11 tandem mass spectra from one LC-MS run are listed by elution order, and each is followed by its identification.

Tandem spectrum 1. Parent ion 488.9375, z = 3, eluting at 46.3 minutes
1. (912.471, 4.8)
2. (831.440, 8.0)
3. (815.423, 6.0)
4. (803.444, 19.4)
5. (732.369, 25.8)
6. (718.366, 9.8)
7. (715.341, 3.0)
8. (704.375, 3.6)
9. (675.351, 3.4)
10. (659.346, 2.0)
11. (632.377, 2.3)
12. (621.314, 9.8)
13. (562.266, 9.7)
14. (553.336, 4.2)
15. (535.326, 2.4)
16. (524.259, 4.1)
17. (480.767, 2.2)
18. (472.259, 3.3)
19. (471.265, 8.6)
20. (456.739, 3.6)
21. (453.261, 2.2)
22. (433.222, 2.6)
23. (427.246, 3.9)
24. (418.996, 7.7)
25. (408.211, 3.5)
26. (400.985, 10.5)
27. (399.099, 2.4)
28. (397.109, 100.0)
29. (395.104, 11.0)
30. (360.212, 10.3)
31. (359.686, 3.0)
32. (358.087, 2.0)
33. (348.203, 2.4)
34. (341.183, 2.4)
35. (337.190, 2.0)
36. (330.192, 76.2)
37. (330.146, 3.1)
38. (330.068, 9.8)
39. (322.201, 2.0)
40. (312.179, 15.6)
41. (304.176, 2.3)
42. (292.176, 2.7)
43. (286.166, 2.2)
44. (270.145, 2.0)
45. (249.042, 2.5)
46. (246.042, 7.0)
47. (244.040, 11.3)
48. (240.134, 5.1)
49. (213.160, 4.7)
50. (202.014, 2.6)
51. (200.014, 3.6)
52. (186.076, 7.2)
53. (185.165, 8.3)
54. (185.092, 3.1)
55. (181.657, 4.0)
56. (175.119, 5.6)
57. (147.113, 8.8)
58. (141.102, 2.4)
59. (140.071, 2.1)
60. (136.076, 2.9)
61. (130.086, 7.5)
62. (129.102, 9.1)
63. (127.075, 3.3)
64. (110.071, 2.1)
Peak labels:
* 175.119 = y1
* 312.179 = y2
* 524.259 = y4
* 621.314 = y5
* 718.366 = y6
* 359.686 = y6 2+
* 815.423 = y7
* 408.211 = y7 2+
* 912.471 = y8
* 456.739 = y8 2+
* 213.160 = b2
* 553.336 = b6
* 535.326 = b6-H2O
* 632.377 = b7-H2O
* 185.165 = a2
* 110.071 = immonium H
Suggested sequence: VITPAAPPPPPDHR
Match confidence: firm
Could also be: none found
Molecular formula: C67H105N19O18
Monoisotopic mass: 1463.7885 Da
Error: +1.5 ppm
Matched intensity: 17%
Protein match: Mycosin-2 (mycP2, O05458)

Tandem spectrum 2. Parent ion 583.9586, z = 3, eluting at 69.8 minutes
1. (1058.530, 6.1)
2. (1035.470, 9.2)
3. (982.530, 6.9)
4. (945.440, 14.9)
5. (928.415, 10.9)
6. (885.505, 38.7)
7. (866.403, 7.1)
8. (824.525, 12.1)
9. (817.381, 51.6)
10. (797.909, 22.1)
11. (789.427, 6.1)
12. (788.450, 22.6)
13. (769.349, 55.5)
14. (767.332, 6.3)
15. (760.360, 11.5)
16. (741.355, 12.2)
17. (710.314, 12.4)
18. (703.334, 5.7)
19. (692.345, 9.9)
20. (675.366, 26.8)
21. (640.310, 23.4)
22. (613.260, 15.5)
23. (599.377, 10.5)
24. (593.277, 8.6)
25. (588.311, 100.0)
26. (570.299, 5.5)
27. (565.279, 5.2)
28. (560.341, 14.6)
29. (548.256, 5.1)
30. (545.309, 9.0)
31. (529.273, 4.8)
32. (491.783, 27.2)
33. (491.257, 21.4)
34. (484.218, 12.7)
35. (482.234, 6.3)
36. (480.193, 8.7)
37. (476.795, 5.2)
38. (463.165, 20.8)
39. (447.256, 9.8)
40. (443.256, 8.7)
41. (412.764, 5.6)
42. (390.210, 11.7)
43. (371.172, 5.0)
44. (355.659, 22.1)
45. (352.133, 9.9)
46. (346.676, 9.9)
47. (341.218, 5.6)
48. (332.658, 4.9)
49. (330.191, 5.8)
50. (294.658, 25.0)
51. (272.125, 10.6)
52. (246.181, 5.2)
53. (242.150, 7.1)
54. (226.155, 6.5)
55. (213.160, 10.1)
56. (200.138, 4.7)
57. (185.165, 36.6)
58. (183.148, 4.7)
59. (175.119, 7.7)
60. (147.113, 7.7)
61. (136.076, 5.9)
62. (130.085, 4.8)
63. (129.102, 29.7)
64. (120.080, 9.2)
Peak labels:
* 175.119 = y1
* 390.210 = y4
* 491.257 = y5
* 588.311 = y6
* 294.658 = y6 2+
* 703.334 = y7
* 760.360 = y8
* 817.381 = y9
* 945.440 = y10
* 1058.530 = y11
* 213.160 = b2
* 341.218 = b3
* 545.309 = b5
* 692.345 = b6
* 570.299 = y6-H2O
* 928.415 = y10-NH3
* 185.165 = a2
* 242.150 = IQ internal
* 352.133 = GFM(+15.99) internal
* 480.193 = QGFM(+15.99) internal
* 120.080 = immonium F
Suggested sequence: VIQGFM(+15.99)IQGGDPTGTGR
Match confidence: firm
Could also be: none found
Molecular formula: C74H120N22O25S
Monoisotopic mass: 1748.8516 Da
Error: +1.4 ppm
Matched intensity: 41%
Protein match: Peptidyl-prolyl cis-trans isomerase A (ppiA, P9WHW3)
Looks chimeric with: GVPRDDEPPLDLSNVK, 3+, precursor 584.30. Ions: y1 147.113, y2 246.181, y4 447.256, y5 560.341, b6 640.310, y6 675.366, b7 769.349, y7 788.450, b8 866.403, y8 885.505

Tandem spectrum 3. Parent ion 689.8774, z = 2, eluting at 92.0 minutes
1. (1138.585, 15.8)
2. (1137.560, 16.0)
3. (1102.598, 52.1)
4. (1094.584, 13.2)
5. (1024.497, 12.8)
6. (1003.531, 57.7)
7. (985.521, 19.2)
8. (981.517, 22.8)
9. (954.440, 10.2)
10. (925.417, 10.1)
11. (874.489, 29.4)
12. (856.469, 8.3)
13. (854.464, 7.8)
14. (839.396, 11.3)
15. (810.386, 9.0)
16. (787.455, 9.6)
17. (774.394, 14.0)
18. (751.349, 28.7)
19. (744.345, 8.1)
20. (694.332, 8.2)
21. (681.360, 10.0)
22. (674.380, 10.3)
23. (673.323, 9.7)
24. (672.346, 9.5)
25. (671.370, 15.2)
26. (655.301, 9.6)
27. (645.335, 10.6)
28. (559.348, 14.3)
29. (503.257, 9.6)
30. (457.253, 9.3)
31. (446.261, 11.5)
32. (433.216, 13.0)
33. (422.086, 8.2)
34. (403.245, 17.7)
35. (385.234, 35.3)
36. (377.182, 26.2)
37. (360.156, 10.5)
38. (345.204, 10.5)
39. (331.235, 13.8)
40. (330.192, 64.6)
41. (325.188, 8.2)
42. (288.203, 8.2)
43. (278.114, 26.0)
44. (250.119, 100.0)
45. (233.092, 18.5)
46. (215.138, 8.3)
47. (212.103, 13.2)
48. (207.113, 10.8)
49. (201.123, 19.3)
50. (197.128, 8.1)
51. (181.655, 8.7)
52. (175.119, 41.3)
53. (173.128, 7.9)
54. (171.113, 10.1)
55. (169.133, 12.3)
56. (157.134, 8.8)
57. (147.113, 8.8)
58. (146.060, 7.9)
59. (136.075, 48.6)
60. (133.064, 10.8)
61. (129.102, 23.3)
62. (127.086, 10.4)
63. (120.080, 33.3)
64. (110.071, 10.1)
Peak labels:
* 175.119 = y1
* 810.386 = y7
* 925.417 = y8
* 1024.497 = y9
* 1137.560 = y10
* 681.360 = precursor-NH3 2+
* 136.075 = immonium Y
Suggested sequence: KIIVDTYGGWAR
Match confidence: good
Could also be: none found
Molecular formula: C64H99N17O17
Monoisotopic mass: 1377.7405 Da
Error: -0.2 ppm
Matched intensity: 13%
Protein match: S-adenosylmethionine synthase (metK, P9WGV1)

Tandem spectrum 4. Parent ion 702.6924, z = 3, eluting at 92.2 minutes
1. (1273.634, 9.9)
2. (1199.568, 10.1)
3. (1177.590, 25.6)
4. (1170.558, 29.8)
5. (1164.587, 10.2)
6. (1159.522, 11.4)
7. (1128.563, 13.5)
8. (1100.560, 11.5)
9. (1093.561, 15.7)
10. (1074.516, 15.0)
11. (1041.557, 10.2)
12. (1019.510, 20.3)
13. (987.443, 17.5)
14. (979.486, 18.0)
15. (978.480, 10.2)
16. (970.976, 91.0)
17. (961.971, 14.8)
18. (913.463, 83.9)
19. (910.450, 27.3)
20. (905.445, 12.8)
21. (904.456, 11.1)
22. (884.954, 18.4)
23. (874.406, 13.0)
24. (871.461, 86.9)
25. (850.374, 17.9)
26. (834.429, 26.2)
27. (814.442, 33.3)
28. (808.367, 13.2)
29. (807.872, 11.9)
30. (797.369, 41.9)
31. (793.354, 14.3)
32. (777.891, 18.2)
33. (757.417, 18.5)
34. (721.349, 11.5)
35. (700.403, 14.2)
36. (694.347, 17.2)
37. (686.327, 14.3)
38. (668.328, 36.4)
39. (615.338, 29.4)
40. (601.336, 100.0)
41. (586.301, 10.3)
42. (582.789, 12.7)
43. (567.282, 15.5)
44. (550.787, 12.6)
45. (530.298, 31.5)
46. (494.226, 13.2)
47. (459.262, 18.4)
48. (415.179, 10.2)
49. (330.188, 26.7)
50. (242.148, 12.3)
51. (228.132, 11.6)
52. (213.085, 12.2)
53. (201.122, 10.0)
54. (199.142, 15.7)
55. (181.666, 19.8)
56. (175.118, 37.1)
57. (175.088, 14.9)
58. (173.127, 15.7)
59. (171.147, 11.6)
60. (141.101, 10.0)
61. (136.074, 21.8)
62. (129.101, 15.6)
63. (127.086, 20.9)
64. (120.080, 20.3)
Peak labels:
* 175.118 = y1
* 459.262 = y4
* 530.298 = y5
* 601.336 = y6
* 700.403 = y7
* 757.417 = y8
* 814.442 = y9
* 871.461 = y10
* 1041.557 = y12
* 175.088 = a2
* 228.132 = GLG internal
* 242.148 = VAA internal
Suggested sequence: AMSSLGSSLGSSGLGGGVAANLGR
Match confidence: good
Could also be: none found
Molecular formula: C85H148N28O32S
Monoisotopic mass: 2105.0535 Da
Error: +0.9 ppm
Matched intensity: 28%
Protein match: PPE family protein PPE18 (PPE18, L7N675)

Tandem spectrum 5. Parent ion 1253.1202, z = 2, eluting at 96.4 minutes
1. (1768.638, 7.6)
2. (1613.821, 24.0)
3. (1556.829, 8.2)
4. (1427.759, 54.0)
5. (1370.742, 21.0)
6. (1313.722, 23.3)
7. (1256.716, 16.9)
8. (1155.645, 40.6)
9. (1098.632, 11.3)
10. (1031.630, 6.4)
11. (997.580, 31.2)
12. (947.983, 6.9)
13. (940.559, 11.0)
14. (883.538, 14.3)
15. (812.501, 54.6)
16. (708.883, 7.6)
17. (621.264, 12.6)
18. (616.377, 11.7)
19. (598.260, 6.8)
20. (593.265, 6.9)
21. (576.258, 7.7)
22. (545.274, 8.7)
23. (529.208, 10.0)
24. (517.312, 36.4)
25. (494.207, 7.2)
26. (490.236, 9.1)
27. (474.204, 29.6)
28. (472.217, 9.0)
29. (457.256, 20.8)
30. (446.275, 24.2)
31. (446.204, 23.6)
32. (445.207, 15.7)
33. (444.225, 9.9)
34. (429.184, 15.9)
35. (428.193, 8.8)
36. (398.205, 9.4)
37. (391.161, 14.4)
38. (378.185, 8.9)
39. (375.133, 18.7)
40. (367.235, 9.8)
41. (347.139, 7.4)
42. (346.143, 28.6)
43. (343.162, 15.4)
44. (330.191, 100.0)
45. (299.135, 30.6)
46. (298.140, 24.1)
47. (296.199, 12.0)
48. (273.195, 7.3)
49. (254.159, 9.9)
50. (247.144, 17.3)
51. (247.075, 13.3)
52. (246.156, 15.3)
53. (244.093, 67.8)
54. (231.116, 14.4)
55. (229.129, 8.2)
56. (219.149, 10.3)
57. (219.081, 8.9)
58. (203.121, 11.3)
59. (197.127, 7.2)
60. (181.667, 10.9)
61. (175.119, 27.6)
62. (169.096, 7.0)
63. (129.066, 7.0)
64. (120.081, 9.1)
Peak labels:
* 175.119 = y1
* 246.156 = y2
* 446.275 = y4
* 517.312 = y5
* 616.377 = y6
* 812.501 = y8
* 883.538 = y9
* 940.559 = y10
* 997.580 = y11
* 1098.632 = y12
* 1155.645 = y13
* 1256.716 = y14
* 1313.722 = y15
* 1370.742 = y16
* 1427.759 = y17
* 1613.821 = y19
* 129.066 = b2
* 244.093 = b3
* 375.133 = b4
* 474.204 = b5
* 621.264 = b6
* 229.129 = y2-NH3
* 347.139 = a4
* 446.204 = a5
* 169.096 = AP internal
* 197.127 = PV internal
* 203.121 = MV-CO internal
* 219.081 = DM-CO internal
* 219.149 = VF-CO internal
* 231.116 = MV internal
* 247.075 = DM internal
* 247.144 = VF internal
* 296.199 = PVV internal
* 346.143 = DMV internal
* 367.235 = APVV internal
* 378.185 = MVF internal
* 120.081 = immonium F
Suggested sequence: GADMVFVTAGEGGGTGTGGAPVVASIAR
Match confidence: firm
Could also be: none found
Molecular formula: C106H173N31O37S
Monoisotopic mass: 2504.2329 Da
Error: -2.8 ppm
Matched intensity: 65%
Protein match: Cell division protein FtsZ (ftsZ, P9WN95)

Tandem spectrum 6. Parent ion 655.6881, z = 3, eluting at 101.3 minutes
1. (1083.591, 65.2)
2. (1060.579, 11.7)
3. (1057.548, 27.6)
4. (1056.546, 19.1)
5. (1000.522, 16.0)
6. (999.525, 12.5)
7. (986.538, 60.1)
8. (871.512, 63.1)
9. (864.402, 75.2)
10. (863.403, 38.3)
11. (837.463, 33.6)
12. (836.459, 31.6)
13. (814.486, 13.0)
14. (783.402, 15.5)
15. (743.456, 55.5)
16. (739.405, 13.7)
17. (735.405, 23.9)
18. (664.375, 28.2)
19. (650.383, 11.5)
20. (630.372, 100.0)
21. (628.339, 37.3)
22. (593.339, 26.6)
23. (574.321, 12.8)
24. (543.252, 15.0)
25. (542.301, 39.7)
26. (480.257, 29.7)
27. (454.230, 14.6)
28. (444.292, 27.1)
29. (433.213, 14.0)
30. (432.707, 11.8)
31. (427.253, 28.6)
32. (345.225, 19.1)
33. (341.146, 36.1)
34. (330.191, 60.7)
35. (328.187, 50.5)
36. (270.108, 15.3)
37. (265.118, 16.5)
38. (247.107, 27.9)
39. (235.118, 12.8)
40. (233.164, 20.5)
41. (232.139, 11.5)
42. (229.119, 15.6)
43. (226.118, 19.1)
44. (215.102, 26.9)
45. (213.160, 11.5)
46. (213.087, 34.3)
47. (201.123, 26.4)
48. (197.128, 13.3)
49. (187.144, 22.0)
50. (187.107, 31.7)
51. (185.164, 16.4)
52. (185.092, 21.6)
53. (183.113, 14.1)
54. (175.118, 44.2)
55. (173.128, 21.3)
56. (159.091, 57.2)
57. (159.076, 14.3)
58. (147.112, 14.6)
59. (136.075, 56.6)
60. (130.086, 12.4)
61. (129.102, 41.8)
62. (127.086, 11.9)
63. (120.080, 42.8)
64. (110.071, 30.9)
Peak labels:
* 175.118 = y1
* 480.257 = y4
* 593.339 = y5
* 664.375 = y6
* 735.405 = y7
* 836.459 = y8
* 999.525 = y9
* 1056.546 = y10
* 215.102 = b2
* 328.187 = b3
* 427.253 = b4
* 187.107 = a2
* 226.118 = GPA internal
* 136.075 = immonium Y
* 837.463 = y8 M+1
Suggested sequence: DVIVIGSGPAGYTAALYAAR
Match confidence: firm
Could also be: none found
Molecular formula: C89H141N23O27
Monoisotopic mass: 1964.0367 Da
Error: +2.9 ppm
Matched intensity: 25%
Protein match: Thioredoxin reductase (trxB, P9WHH1)

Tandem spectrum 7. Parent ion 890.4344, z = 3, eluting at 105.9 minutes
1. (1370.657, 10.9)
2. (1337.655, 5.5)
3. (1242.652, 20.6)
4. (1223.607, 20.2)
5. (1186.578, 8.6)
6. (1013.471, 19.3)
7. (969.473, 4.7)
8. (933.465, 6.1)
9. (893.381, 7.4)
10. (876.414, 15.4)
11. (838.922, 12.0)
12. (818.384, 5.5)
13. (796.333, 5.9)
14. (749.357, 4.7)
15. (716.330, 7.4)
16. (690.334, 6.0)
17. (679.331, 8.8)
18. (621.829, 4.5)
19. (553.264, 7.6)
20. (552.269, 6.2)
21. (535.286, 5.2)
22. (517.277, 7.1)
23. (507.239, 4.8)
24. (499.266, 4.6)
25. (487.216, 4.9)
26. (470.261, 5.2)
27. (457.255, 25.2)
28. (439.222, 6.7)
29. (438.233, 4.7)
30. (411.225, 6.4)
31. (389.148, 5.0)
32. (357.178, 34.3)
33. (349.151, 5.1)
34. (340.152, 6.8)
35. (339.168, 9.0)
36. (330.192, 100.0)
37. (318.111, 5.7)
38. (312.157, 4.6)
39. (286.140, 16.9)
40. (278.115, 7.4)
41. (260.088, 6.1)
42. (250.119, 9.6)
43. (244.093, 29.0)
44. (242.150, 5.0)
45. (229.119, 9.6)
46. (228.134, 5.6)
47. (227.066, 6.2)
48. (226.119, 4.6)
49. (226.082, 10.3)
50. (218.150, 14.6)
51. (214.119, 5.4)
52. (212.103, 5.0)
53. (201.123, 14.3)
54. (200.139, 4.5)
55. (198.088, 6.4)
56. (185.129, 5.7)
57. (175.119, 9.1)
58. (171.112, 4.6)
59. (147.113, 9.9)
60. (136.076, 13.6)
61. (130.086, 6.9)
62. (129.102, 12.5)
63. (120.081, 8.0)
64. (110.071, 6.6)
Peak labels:
* 147.113 = y1
* 218.150 = y2
* 690.334 = y6
* 876.414 = y7
* 1013.471 = y8
* 507.239 = y8 2+
* 1223.607 = y10
* 1337.655 = y11
* 933.465 = y17 2+
* 244.093 = b2
* 357.178 = b3
* 129.102 = y1-H2O
* 130.086 = y1-NH3
* 200.139 = y2-H2O
* 201.123 = y2-NH3
* 226.082 = b2-H2O
* 227.066 = b2-NH3
* 339.168 = b3-H2O
* 340.152 = b3-NH3
* 438.233 = b4-H2O
* 439.222 = b4-NH3
* 553.264 = b5-NH3
* 716.330 = b6-NH3
* 185.129 = IA internal
* 212.103 = NP internal
* 214.119 = VN internal
* 228.134 = LN internal
* 229.119 = DL internal
* 250.119 = NY-CO internal
* 260.088 = SGD internal
* 278.115 = NY internal
* 286.140 = GDL internal
* 349.151 = NYA internal
* 110.071 = immonium H
* 136.076 = immonium Y
Suggested sequence: QDLVNYAGVSGDLNPIHWDDEIAK
Match confidence: good
Could also be: none found
Molecular formula: C118H177N31O40
Monoisotopic mass: 2668.2769 Da
Error: +1.7 ppm
Matched intensity: 54%
Protein match: (3R)-hydroxyacyl-ACP dehydratase subunit HadB (hadB, I6WYY7)

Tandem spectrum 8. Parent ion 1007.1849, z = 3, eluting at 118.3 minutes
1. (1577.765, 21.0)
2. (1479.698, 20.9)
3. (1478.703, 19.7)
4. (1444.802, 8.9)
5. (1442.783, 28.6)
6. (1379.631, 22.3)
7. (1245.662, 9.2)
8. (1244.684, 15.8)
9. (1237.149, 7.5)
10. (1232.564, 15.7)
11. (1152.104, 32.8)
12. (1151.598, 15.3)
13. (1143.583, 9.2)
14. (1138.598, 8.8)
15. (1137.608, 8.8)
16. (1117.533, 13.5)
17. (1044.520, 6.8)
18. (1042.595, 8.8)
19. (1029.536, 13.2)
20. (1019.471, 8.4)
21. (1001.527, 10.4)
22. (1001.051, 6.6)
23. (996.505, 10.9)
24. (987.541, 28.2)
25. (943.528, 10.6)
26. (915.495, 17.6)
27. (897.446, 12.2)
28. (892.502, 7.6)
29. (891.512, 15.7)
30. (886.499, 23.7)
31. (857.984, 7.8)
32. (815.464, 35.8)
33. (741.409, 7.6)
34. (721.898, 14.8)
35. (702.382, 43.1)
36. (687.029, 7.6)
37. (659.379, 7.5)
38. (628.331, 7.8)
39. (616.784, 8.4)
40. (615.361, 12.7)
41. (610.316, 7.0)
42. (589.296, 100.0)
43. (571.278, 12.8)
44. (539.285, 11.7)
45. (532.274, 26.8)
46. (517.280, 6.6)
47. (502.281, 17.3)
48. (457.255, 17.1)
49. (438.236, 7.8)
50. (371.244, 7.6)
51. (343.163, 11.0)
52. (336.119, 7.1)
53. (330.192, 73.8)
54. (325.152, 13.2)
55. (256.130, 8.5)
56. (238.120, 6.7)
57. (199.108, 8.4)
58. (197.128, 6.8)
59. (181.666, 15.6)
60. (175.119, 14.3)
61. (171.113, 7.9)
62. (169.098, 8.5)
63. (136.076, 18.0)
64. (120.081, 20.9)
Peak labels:
* 532.274 = y6
* 589.296 = y7
* 702.382 = y8
* 815.464 = y9
* 886.499 = y10
* 987.541 = y11
* 1244.684 = y14
* 1442.783 = y16
* 721.898 = y16 2+
* 336.119 = b3
* 1117.533 = b10
* 1232.564 = b11
* 616.784 = b11 2+
* 1379.631 = b12
* 1478.703 = b13
* 1577.765 = b14
* 571.278 = y7-H2O
* 171.113 = VA internal
* 197.128 = VP internal
* 199.108 = PT internal
* 238.120 = PTG-H2O internal
* 256.130 = PTG internal
* 343.163 = PTGS internal
* 120.081 = immonium F
* 136.076 = immonium Y
* 1479.698 = b13 M+1
Suggested sequence: YGDFVALDHVDFVVPTGSLTALLGPSGSGK
Match confidence: good
Could also be: none found
Molecular formula: C138H211N33O43
Monoisotopic mass: 3018.5339 Da
Error: -0.3 ppm
Matched intensity: 53%
Protein match: Sulfate/thiosulfate import ATP-binding protein CysA (cysA, P9WQM1)

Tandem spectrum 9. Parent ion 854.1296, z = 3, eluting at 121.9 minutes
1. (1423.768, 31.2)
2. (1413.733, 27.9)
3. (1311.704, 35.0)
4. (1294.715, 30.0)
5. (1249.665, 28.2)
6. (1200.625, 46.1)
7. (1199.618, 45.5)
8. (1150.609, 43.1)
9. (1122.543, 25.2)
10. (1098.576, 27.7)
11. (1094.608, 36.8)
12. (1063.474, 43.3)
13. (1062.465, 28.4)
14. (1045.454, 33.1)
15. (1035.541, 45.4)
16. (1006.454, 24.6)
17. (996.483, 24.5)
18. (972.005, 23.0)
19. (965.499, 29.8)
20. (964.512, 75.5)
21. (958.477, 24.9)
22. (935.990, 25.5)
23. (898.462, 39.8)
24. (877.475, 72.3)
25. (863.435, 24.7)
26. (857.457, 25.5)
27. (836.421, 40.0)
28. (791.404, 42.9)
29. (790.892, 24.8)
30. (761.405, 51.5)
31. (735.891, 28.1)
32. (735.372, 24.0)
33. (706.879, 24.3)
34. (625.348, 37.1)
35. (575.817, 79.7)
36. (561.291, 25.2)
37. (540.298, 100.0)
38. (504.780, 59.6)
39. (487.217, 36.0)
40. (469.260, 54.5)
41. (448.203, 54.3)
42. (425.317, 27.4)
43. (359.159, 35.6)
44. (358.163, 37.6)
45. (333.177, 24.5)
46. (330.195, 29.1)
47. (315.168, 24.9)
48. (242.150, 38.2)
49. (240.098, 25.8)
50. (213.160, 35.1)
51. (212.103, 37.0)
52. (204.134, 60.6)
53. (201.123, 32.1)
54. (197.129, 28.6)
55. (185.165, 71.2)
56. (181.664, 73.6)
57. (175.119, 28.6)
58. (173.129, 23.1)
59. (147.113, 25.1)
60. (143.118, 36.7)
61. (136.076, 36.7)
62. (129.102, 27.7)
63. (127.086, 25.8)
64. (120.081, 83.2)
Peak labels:
* 147.113 = y1
* 204.134 = y2
* 877.475 = y9
* 964.512 = y10
* 1035.541 = y11
* 1311.704 = y13
* 469.260 = b9 2+
* 504.780 = b10 2+
* 540.298 = b11 2+
* 1150.609 = b12
* 575.817 = b12 2+
* 1249.665 = b13
* 625.348 = b13 2+
* 706.879 = b14 2+
* 129.102 = y1-H2O
* 201.123 = y4-NH3 2+
* 127.086 = b2-NH3 2+
* 735.372 = b7-H2O
* 242.150 = AAV internal
* 120.081 = immonium F
* 136.076 = immonium Y
Suggested sequence: RLGDPVDIAAAAVYLASPAGSFLTGK
Match confidence: good
Could also be: none found
Molecular formula: C116H186N30O35
Monoisotopic mass: 2559.3697 Da
Error: -1.1 ppm
Matched intensity: 41%
Protein match: Uncharacterized oxidoreductase Rv0927c (Rv0927c, P9WGQ5)

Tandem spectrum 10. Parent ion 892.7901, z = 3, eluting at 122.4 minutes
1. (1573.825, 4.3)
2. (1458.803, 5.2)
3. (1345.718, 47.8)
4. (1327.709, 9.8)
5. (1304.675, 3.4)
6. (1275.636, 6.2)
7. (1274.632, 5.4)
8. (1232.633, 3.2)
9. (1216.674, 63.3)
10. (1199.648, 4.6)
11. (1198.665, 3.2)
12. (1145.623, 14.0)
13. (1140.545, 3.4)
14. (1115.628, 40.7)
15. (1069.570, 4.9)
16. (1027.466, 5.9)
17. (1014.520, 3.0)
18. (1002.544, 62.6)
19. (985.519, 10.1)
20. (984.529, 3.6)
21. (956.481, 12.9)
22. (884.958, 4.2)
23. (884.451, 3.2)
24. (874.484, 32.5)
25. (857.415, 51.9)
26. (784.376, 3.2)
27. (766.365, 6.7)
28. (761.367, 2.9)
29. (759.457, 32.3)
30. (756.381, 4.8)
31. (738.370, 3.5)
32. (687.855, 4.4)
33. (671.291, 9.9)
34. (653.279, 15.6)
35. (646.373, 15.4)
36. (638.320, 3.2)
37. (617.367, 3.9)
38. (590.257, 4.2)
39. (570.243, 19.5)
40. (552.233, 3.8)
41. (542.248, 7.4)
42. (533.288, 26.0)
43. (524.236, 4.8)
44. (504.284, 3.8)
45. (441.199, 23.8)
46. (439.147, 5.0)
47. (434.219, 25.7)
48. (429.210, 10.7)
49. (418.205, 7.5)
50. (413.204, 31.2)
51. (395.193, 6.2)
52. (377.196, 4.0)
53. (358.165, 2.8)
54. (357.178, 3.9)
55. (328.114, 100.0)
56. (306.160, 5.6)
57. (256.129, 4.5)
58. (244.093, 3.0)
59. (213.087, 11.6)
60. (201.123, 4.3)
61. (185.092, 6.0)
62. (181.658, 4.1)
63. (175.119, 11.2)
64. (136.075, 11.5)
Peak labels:
* 175.119 = y1
* 418.205 = y4
* 590.257 = y6
* 857.415 = y9
* 429.210 = y9 2+
* 956.481 = y10
* 1069.570 = y11
* 1232.633 = y12
* 504.284 = b5
* 617.367 = b6
* 1274.632 = b12
* 136.075 = immonium Y
* 1275.636 = b12 M+1
Suggested sequence: LFTAAIDEGLNEVAYIVPGLGDAGDR
Match confidence: good
Could also be: none found
Molecular formula: C119H186N30O40
Monoisotopic mass: 2675.3443 Da
Error: +1.6 ppm
Matched intensity: 16%
Protein match: Uracil phosphoribosyltransferase (upp, P9WFF3)

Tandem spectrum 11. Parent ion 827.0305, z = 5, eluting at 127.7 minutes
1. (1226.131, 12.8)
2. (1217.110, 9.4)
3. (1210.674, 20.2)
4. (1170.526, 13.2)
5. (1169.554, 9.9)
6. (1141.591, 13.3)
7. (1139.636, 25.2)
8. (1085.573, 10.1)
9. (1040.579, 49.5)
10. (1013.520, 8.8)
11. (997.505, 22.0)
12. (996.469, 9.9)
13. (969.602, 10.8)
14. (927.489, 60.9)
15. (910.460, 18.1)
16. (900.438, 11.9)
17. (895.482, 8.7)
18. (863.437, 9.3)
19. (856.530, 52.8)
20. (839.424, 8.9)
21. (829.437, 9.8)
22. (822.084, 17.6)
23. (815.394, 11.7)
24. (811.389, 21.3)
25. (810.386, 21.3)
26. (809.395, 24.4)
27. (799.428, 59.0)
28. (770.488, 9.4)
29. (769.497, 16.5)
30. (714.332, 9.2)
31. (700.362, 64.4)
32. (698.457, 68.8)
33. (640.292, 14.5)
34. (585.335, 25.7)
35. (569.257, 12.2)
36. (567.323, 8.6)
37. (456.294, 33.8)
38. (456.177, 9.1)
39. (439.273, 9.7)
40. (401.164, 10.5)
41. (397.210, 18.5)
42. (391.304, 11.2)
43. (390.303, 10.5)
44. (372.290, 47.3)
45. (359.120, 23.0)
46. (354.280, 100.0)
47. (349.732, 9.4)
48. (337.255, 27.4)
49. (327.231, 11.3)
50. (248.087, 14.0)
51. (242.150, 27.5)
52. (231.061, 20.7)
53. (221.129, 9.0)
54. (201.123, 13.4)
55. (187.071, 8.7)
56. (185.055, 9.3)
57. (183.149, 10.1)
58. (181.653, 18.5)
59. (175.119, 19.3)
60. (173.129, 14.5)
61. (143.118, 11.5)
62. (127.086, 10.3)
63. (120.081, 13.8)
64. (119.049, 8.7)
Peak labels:
* 175.119 = y1
* 456.294 = y4
* 585.335 = y5
* 700.362 = y6
* 799.428 = y7
* 927.489 = y8
* 1040.579 = y9
* 1139.636 = y10
* 1210.674 = y11
* 231.061 = b2
* 359.120 = b3
* 456.177 = b4
* 569.257 = b5
* 640.292 = b6
* 439.273 = y4-NH3
* 567.323 = y5-H2O
* 910.460 = y8-NH3
* 242.150 = AGI internal
* 397.210 = PLAD internal
Suggested sequence: DDQPLADTANQVALAIRDETVDLQSAGIAVIQVDEPALR
Match confidence: good
Could also be: none found
Molecular formula: C176H292N50O64
Monoisotopic mass: 4130.1131 Da
Error: +0.7 ppm
Matched intensity: 40%
Protein match: 5-methyltetrahydropteroyltriglutamate--homocysteine methyltransferase (metE, P9WK07)

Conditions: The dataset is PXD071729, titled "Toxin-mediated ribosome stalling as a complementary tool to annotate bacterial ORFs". Species sampled: Mycobacterium tuberculosis H37Rv. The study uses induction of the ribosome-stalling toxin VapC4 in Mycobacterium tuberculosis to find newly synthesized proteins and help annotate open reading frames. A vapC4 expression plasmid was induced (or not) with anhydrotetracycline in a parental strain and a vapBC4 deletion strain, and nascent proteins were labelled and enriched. Protein digestion was performed with trypsin. The peptides were measured on Orbitrap Eclipse.